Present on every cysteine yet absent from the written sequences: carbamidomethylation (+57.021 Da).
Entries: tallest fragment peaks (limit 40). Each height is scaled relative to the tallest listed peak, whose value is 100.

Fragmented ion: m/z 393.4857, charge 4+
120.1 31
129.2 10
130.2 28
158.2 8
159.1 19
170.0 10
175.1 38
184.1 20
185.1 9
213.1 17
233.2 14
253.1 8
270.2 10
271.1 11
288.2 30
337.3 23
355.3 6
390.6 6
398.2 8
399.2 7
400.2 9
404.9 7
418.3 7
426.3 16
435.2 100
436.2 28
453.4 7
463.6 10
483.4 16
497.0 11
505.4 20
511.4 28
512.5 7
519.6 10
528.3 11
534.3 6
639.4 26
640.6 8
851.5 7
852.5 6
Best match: IRQIKPDWVFLR
Confidence: 99%
Molecular formula: C75H119N21O16
Calculated monoisotopic mass: 1569.9144 Da
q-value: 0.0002
Measured neutral mass: 1569.914 Da
Matched peaks: 120.1 (Imm-F), 158.2 (y1-NH3), 159.1 (Imm-W), 175.1 (y1), 253.1 (b2-NH3), 270.2 (b2), 271.1 (y2-NH3), 288.2 (y2), 398.2 (b3), 426.3 (b7^2), 435.2 (y3), 436.2 (y3+i), 511.4 (b4), 512.5 (b4+i), 519.6 (b8^2), 534.3 (y4), 639.4 (b5), 640.6 (b5+i), 851.5 (b7)

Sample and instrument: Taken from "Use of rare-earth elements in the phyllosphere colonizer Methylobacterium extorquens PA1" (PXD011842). Species sampled: Methylorubrum extorquens PA1. Sample details: strain: PA1; material: bacterial cells; setting: in planta (Arabidopsis thaliana phyllosphere). The digestion used trypsin. MS/MS on Orbitrap Fusion, fragmentation by HCD. The fragment scans are low resolution (about ±0.5 m/z).